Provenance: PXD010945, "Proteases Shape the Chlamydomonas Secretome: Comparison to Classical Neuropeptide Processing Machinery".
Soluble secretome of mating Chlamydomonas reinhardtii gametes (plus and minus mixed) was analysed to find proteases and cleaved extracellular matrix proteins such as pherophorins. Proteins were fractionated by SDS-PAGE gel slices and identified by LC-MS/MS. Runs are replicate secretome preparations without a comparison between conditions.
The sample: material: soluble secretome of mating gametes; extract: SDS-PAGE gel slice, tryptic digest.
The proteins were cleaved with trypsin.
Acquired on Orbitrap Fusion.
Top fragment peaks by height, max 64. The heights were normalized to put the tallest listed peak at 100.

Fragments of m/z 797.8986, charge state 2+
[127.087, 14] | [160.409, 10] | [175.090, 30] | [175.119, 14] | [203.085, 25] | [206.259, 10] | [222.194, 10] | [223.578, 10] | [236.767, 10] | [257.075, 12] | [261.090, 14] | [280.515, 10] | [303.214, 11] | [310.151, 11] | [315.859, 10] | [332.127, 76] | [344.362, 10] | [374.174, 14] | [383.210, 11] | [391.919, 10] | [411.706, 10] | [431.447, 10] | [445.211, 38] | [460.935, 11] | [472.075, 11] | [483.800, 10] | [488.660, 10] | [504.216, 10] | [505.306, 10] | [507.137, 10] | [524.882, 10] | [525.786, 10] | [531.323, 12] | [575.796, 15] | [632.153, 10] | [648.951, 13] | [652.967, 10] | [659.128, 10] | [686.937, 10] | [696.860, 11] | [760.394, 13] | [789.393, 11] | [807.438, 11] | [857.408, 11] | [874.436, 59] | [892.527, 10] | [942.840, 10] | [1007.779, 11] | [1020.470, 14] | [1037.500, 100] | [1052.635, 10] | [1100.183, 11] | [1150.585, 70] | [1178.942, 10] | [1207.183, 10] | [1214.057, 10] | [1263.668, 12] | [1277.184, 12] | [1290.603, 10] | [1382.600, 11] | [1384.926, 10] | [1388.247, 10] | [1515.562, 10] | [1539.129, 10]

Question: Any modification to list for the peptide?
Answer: No reportable modification.

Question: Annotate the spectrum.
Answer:
175.119	y1
303.214	y2
531.323	y4
760.394	y6
874.436	y7
1037.500	y8
1150.585	y9
575.796	y9^2
1263.668	y10
696.860	y11^2
203.085	b2
332.127	b3
445.211	b4
857.408	y7-NH3
1020.470	y8-NH3
175.090	a2
261.090	ME internal
374.174	MEI internal

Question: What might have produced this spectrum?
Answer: AMEILYNNDDLKR - 0.99

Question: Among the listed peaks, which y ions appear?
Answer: y1, y2, y4, y6, y7, y8, y9, y10 and y11.

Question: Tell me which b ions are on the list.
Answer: b2, b3 and b4.

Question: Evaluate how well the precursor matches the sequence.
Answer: The theoretical value, m/z 797.8983, yields a relative error of +0.3 ppm.